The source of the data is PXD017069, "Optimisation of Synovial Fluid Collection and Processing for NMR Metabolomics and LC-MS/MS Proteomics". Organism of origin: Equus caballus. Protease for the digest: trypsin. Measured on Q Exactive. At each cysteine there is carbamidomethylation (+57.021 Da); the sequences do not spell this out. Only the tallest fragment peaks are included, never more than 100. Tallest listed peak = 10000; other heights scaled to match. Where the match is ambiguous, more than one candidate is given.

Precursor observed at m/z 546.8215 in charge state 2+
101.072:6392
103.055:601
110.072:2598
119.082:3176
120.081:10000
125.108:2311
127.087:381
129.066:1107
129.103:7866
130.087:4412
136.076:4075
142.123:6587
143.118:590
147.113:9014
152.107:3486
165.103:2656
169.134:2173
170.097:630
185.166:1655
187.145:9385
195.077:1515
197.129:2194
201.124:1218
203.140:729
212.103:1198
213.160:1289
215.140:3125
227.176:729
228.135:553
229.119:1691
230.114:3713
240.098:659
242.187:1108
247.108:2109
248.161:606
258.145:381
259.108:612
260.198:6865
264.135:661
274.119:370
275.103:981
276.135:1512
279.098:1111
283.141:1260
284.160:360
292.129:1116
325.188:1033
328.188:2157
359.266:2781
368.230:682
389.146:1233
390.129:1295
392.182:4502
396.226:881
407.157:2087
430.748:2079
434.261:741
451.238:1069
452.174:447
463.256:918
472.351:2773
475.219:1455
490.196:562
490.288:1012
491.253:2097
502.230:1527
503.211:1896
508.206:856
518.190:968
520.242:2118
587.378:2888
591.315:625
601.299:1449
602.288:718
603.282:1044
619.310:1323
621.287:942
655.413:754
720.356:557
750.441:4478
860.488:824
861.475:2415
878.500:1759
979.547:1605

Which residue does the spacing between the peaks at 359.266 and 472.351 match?
The peaks are 113.085 apart, matching leucine or isoleucine (L/I) with residue mass 113.084.

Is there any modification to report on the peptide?
Negative.

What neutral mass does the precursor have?
Evaluating 2 × (m/z − 1.00728) gives 1091.628 Da.

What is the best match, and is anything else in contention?
LTQYDLVIK
Certainty: very high, 99%
Runners-up: none found

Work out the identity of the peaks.
m/z 187.145: a2
m/z 147.113: y1
m/z 129.103: y1-H2O
m/z 260.198: y2
m/z 101.072: immonium Q
m/z 392.182: YDL internal
m/z 750.441: y6
m/z 130.087: y1-NH3
m/z 136.076: immonium Y
m/z 215.140: b2
m/z 587.378: y5
m/z 359.266: y3
m/z 472.351: y4
m/z 861.475: y7-NH3
m/z 197.129: b2-H2O
m/z 328.188: DLV internal
m/z 520.242: QYDL internal
m/z 491.253: YDLV internal
m/z 407.157: QYD internal
m/z 430.748: y7-H2O^2
m/z 878.500: y7
m/z 979.547: y8
m/z 242.187: y2-H2O
m/z 603.282: b5-H2O
m/z 325.188: b3-H2O
m/z 621.287: b5
m/z 508.206: TQYD internal
m/z 860.488: y7-H2O

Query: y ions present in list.
y1, y2, y3, y4, y5, y6, y7 and y8.

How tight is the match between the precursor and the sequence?
The expected m/z is 546.8186, making the error +5.3 ppm.